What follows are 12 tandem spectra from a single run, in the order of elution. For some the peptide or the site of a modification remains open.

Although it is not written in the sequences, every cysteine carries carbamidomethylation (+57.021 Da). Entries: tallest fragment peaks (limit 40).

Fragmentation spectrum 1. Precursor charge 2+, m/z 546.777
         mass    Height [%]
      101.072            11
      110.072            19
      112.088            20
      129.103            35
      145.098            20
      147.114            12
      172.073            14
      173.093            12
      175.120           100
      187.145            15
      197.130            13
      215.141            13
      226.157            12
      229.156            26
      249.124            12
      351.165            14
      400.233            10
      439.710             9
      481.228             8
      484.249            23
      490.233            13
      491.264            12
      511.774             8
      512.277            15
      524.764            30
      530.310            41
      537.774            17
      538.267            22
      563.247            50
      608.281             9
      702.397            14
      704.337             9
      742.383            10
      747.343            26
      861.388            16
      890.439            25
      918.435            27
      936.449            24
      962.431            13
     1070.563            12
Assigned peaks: nothing assigned
Peptide matches: no confident match
Precursor neutral mass: 1091.539 Da

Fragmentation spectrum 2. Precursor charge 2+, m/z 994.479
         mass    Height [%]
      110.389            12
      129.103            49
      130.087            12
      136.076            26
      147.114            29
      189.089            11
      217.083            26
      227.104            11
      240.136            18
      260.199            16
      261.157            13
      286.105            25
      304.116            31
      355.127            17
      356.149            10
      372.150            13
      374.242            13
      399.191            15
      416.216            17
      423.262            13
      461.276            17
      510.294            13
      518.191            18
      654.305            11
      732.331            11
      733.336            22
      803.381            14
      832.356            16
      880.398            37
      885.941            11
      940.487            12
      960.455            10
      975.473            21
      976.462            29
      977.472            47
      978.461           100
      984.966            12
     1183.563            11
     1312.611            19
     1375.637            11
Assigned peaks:
  147.114 y1 +K
  260.199 y2 +L
  423.262 y3 +Y
  510.294 y4 +S
  940.487 y8
  1183.563 y10 +QD
  1312.611 y11 +E
  217.083 b2 +SE
  304.116 b3 +S
  803.381 b7
  129.103 y1-H2O
  130.087 y1-NH3
  286.105 b3-H2O
  399.191 b4-H2O
  189.089 a2
  984.966 p-NH3(2+)
  136.076 immonium Y
Peptide matches:
1. SESIEKEQDNSQTSYLK picked at isotope +2, almost certain
Explained intensity: 41%
Bonds covered: 9 of 16
Taxon: Candida albicans
Precursor neutral mass: 1986.943 Da (M+2 peak)

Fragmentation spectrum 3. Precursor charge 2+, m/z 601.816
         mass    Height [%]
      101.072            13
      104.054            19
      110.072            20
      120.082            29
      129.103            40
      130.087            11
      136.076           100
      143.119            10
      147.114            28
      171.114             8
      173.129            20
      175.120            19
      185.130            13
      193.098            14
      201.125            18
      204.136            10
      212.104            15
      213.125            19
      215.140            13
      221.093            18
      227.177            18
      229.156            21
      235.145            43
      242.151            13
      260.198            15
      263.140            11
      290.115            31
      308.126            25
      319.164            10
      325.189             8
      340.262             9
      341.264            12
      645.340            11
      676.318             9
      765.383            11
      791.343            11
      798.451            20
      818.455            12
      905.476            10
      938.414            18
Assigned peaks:
  175.120 y1 +R
  798.451 y7
  101.072 immonium Q
  104.054 immonium M
Peptide matches:
1. SSMVGLEVPQR, about even
Precursor neutral mass: 1201.617 Da

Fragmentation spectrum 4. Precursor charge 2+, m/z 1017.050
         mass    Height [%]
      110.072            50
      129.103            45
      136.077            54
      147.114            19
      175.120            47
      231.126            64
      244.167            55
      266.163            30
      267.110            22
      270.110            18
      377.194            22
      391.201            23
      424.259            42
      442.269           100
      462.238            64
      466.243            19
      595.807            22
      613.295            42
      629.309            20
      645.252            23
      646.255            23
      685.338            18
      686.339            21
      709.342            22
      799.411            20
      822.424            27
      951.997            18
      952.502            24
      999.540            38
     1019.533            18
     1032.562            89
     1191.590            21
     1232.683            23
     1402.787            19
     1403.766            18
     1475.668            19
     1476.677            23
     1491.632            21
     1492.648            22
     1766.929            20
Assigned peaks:
  147.114 y1 +K
  709.342 y7
  822.424 y8 +L
  1032.562 y10 +PL
  1232.683 y12 +TV
  1402.787 y14 +GL
  951.997 y18(2+)
  266.163 b2 +KH
  466.243 b4 +EA
  629.309 b5 +Y
  686.339 b6 +G
  799.411 b7 +L
  999.540 b9 +TV
  129.103 y1-H2O
  377.194 b3-H2O
  110.072 immonium H
  136.077 immonium Y
  952.502 y18(2+) isotope
Peptide matches:
1. KHEAYGLTVPLLTTSSGEK picked at isotope +2, almost certain
Explained intensity: 43%
Bonds covered: 10 of 18
Taxon: Candida albicans
Precursor neutral mass: 2032.085 Da (M+2 peak)

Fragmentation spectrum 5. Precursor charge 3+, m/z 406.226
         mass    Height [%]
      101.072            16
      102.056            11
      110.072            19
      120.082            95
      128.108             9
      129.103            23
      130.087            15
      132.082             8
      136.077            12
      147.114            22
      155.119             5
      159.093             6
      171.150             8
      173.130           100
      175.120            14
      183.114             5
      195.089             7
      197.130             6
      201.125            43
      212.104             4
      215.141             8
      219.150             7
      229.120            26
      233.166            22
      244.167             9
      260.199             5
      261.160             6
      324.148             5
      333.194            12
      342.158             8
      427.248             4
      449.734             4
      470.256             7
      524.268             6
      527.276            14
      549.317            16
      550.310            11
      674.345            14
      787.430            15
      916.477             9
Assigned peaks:
  147.114 y1 +K
  333.194 y2 +W
  470.256 y3 +H
  527.276 y4 +G
  674.345 y5 +F
  787.430 y6 +L
  916.477 y7 +E
  201.125 b2 +TV
  129.103 y1-H2O
  130.087 y1-NH3
  449.734 y7-H2O(2+)
  183.114 b2-H2O
  173.130 a2
  195.089 int. GH
  229.120 int. VE
  233.166 int. LF-CO
  261.160 int. LF
  324.148 int. HW
  342.158 int. FGH
  102.056 immonium E
  110.072 immonium H
  120.082 immonium F
  159.093 immonium W
Peptide matches:
1. TVVELFGHWK picked at isotope +1, almost certain
Explained intensity: 77%
Bonds covered: 8 of 9
Taxon: Candida albicans
Precursor neutral mass: 1215.656 Da (M+1 peak)

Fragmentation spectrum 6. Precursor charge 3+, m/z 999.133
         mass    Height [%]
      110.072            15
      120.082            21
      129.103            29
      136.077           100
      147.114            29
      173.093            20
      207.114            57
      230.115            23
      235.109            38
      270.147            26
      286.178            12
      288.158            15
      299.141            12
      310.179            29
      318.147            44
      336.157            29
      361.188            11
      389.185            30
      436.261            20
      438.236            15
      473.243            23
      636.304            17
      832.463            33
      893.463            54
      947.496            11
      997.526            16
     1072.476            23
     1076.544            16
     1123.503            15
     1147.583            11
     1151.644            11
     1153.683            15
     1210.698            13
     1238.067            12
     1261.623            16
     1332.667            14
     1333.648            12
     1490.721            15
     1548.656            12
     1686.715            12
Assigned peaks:
  147.114 y1 +K
  310.179 y2 +Y
  473.243 y3 +Y
  636.304 y4 +Y
  1548.656 y11
  1072.476 y16(2+)
  235.109 b2 +AY
  336.157 b3 +T
  947.496 b9
  129.103 y1-H2O
  318.147 b3-H2O
  389.185 b4-H2O
  207.114 a2
  173.093 int. TA
  230.115 int. TQ
  286.178 int. TAL
  110.072 immonium H
  120.082 immonium F
  136.077 immonium Y
Peptide matches:
1. AYTALTQTPITFHYDNNNEYYYYK picked at isotope +2, highly likely
Explained intensity: 61%
Bonds covered: 9 of 23
Taxon: Candida albicans
Precursor neutral mass: 2994.377 Da (M+2 peak)

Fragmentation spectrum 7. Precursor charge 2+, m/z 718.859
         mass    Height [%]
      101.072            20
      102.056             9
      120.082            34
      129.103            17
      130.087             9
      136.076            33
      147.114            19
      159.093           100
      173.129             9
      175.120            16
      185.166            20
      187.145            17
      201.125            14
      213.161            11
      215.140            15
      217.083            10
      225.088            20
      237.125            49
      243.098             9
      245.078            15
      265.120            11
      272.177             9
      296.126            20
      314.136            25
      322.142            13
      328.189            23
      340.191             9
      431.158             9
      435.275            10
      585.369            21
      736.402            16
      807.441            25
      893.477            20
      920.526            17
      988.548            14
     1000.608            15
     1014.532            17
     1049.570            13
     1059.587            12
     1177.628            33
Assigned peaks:
  147.114 y1 +K
  893.477 y8
  245.078 b2 +DE
  431.158 b3 +W
  129.103 y1-H2O
  130.087 y1-NH3
  217.083 a2
  102.056 immonium E
  136.076 immonium Y
  159.093 immonium W
Peptide matches:
1. DEWLGAYNN[Deamidated]LLK, less likely
2. DEWLGAYN[Deamidated]NLLK, less likely
Same sequence; the site is what is uncertain.
Precursor neutral mass: 1435.703 Da

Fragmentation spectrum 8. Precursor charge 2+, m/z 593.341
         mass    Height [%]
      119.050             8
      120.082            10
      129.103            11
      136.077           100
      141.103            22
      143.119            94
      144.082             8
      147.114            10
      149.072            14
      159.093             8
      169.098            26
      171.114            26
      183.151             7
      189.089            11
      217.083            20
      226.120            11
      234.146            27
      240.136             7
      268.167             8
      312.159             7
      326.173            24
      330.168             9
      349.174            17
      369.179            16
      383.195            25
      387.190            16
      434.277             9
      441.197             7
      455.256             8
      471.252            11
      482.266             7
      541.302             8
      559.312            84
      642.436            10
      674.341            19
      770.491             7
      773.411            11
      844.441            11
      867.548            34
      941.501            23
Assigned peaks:
  642.436 y5
  770.491 y6 +Q
  867.548 y7 +P
  434.277 y7(2+)
  387.190 a3
  159.093 immonium W
Peptide matches:
1. WMPQLLQIR picked at isotope +1, about even
Precursor neutral mass: 1184.667 Da (M+1 peak)

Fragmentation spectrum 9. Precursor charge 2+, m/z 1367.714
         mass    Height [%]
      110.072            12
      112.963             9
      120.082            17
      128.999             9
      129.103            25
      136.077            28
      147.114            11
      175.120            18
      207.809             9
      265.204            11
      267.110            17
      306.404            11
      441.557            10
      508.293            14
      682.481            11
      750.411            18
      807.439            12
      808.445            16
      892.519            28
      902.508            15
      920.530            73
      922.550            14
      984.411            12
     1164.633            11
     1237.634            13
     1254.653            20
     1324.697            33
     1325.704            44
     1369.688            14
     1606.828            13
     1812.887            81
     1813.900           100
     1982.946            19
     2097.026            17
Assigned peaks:
  175.120 y1 +R
  1324.697 y11
  1812.887 y15
  1982.946 y17 +GI
  508.293 b4
  750.411 b6 +EL
  807.439 b7 +G
  920.530 b8 +I
  1164.633 b10 +PF
  902.508 b8-H2O
  267.110 int. EH
  110.072 immonium H
  120.082 immonium F
  136.077 immonium Y
  808.445 b7 isotope
  1325.704 y11 isotope
  1813.900 y15 isotope
Peptide matches:
1. KLEHELGIPFEDAPIENFTYLTR picked at isotope +2, highly likely
Explained intensity: 69%
Bonds covered: 7 of 22
Taxon: Candida albicans
Precursor neutral mass: 2733.413 Da (M+2 peak)

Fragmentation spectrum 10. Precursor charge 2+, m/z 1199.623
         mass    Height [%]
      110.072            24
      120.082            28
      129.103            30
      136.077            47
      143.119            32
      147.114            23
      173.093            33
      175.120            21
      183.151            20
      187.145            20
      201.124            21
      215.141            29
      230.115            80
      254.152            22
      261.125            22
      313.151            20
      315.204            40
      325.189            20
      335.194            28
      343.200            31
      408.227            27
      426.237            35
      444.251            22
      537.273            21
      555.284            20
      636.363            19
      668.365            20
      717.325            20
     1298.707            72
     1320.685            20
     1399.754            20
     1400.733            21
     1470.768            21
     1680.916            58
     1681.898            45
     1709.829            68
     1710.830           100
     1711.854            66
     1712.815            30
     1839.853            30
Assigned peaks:
  175.120 y1 +R
  1298.707 y11
  1399.754 y12 +T
  1470.768 y13 +A
  1680.916 y15 +PI
  717.325 b6
  201.124 a2
Peptide matches:
1. LDITNCPIATPEINDILLESR picked at isotope +1, more likely than not
Precursor neutral mass: 2397.231 Da (M+1 peak)

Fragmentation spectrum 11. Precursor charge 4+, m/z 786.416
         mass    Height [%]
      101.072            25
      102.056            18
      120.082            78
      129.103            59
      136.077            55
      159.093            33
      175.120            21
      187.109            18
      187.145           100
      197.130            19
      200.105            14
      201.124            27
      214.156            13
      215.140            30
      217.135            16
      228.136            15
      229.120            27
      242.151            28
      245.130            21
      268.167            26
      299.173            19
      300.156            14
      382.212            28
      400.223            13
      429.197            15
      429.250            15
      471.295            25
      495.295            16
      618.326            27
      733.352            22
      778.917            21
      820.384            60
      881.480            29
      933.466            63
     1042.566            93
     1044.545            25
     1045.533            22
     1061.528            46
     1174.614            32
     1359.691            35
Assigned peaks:
  175.120 y1 +R
  618.326 y5
  733.352 y6 +D
  1042.566 y9 +PIV
  778.917 y13(2+)
  187.109 b2 +VS
  245.130 y2-NH3
  268.167 b3-H2O
  300.156 int. VEA
  102.056 immonium E
  120.082 immonium F
  159.093 immonium W
Peptide matches:
1. VSVITAPGFGESINNVEAWKPIVDEINSR picked at isotope +1, about even
Precursor neutral mass: 3141.635 Da (M+1 peak)

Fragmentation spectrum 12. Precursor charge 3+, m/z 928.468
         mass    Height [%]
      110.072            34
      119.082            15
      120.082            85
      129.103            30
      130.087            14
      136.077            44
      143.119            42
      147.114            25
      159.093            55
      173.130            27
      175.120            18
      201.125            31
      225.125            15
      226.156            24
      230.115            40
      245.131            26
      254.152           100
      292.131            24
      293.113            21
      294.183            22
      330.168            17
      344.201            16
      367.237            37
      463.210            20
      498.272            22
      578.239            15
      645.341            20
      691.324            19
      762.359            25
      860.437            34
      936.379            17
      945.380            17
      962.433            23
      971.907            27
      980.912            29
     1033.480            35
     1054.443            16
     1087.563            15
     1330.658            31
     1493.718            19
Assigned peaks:
  147.114 y1 +K
  860.437 b7
  129.103 y1-H2O
  130.087 y1-NH3
  330.168 y3-NH3
  120.082 immonium F
  136.077 immonium Y
  159.093 immonium W
Peptide matches:
1. IALDNWFITKADYEELGEDLVAEK picked at isotope +1, less likely
2. IALDN[Deamidated]WFITKADYEELGEDLVAEK, less likely
The extra dalton could be deamidation or an isotope peak.
Precursor neutral mass: 2782.382 Da (M+1 peak)

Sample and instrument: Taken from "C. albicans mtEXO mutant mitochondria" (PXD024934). Organism(s): Candida albicans. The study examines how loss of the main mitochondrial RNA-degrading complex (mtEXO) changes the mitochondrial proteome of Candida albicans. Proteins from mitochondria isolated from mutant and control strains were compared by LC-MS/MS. Sample conditions: material: isolated mitochondria; extract: FASP trypsin digest. Proteolytic enzyme: trypsin. Instrument: LTQ Orbitrap Elite (fragmentation by HCD).